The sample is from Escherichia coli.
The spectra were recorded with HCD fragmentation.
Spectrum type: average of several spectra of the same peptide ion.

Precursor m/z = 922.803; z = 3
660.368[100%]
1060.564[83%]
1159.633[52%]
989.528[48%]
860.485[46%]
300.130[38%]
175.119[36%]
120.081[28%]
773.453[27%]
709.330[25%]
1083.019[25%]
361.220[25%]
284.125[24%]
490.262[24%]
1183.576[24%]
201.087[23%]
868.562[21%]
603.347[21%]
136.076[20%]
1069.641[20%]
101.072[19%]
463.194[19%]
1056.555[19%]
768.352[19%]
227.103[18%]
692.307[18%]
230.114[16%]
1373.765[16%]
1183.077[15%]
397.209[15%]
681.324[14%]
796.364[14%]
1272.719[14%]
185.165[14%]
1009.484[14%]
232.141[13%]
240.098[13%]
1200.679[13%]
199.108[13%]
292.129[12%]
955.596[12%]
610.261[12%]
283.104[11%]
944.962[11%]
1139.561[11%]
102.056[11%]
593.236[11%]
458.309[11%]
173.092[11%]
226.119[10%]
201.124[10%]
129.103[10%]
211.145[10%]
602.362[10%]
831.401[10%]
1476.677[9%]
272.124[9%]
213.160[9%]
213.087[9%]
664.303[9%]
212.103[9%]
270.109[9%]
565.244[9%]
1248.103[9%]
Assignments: 175.119 = y1 +R | 361.220 = y3 +SV | 490.262 = y4 +E | 603.347 = y5 +I | 660.368 = y6 +G | 773.453 = y7 +L | 860.485 = y8 +S | 989.528 = y9 +E | 1060.564 = y10 +A | 1159.633 = y11 +V | 1272.719 = y12 +L | 1373.765 = y13 +T | 300.130 = b3 +NGQ | 463.194 = b4 +Y | 610.261 = b5 +F | 709.330 = b6 +V | 796.364 = b7 +S | 283.104 = b3-NH3 | 593.236 = b5-NH3 | 692.307 = b6-NH3 | 1476.677 = b14-H2O | 173.092 = internal-AE-CO | 185.165 = internal-LV-CO | 201.087 = internal-AE | 201.124 = internal-SL | 213.087 = internal-PD | 213.160 = internal-LV | 292.129 = internal-QY | 101.072 = Q immonium | 102.056 = E immonium | 120.081 = F immonium | 136.076 = Y immonium
Rank 1: NGQYFVSPDNGTLTLVAESLGIESVR - high
Elemental formula: C121H192N32O42; Calculated monoisotopic mass: 2765.3872 Da; Backbone bonds with an ion: 17 of 25; Residues the ladder does not order: N1-Q3, P8-L13, S24-V25